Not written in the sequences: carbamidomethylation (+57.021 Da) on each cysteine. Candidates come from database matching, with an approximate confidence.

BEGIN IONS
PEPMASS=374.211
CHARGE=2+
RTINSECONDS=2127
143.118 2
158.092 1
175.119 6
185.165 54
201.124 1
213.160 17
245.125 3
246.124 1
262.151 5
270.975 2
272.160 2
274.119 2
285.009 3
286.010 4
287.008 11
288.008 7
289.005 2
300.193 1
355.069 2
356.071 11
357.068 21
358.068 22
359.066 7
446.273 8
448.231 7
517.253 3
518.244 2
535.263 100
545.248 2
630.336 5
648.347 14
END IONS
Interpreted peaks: 158.09 y(1)-NH3, 175.12 y(1), 185.17 a(2), 201.12 LS internal, 213.16 b(2), 245.13 y(2)-NH3, 246.12 SW-CO internal, 262.15 y(2), 274.12 SW internal, 300.19 b(3), 448.23 y(3), 517.25 y(4)-H2O, 535.26 y(4), 630.34 y(5)-H2O, 648.35 y(5)
Candidate: VLSWSR
Estimated probability: 50%
Also possible: VISWSR (confidence 50%)
Precursor neutral mass: 746.407 Da

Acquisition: The sample material stems from Homo sapiens. The proteins underwent trypsin digestion. Frag. method: HCD.